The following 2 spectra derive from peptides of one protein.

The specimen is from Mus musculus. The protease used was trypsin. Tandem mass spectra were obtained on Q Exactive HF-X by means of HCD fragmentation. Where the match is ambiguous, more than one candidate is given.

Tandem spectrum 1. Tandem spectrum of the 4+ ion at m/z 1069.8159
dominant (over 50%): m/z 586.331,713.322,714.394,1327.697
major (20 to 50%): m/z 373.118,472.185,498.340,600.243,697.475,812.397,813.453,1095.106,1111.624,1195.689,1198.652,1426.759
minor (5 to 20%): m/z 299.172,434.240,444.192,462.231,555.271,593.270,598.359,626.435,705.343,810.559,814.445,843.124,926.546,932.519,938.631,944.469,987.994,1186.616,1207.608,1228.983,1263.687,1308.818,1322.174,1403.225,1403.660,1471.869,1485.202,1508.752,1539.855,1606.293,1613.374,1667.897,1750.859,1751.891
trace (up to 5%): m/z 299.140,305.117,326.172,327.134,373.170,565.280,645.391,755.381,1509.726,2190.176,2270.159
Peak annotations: {"y(4)": 498.340, "y(5)": 626.435, "y(6)": 697.475, "y(7)": 810.559, "y(8)": 938.631, "y(10)(2+)": 598.359, "y(11)": 1308.818, "y(12)": 1471.869, "y(15)(2+)": 932.519, "y(18)(2+)": 1095.106, "y(21)(2+)": 1263.687, "b(4)": 299.172, "b(5)": 462.231, "b(6)": 593.270, "b(13)(2+)": 705.343, "b(14)": 1508.752, "b(16)": 1750.859, "b(17)(2+)": 944.469, "b(18)(2+)": 987.994, "a(5)": 434.240, "a(6)": 565.280, "internal DPL": 326.172}
Best candidate: GVAAYMKSEDPLFVLEHSLPIDTQYYLEQQLAKPLLR (confidence 0.99)

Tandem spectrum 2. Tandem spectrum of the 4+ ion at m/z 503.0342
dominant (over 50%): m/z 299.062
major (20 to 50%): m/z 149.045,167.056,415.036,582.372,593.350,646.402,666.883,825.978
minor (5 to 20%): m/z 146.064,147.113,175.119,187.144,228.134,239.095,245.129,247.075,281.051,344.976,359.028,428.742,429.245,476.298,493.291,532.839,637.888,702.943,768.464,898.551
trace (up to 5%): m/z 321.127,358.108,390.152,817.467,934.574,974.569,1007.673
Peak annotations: {"y(1)": 175.119, "y(7)(2+)": 476.298, "y(8)(2+)": 532.839, "y(9)(2+)": 582.372, "y(10)(2+)": 646.402, "y(11)(2+)": 702.943, "y(12)(2+)": 768.464, "y(13)(2+)": 825.978, "b(2)": 228.134, "y(10)-NH3(2+)": 637.888, "y(13)-NH3(2+)": 817.467}
Best candidate: VQMDMLQVLLREHKLR (confidence 0.99)

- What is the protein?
  DNA polymerase delta catalytic subunit (Pold1, P52431).

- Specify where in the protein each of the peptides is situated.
  VQMDMLQVLLREHKLR (453-468), GVAAYMKSEDPLFVLEHSLPIDTQYYLEQQLAKPLLR (930-966).

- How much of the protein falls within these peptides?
  Coverage 5% (53/1105 residues).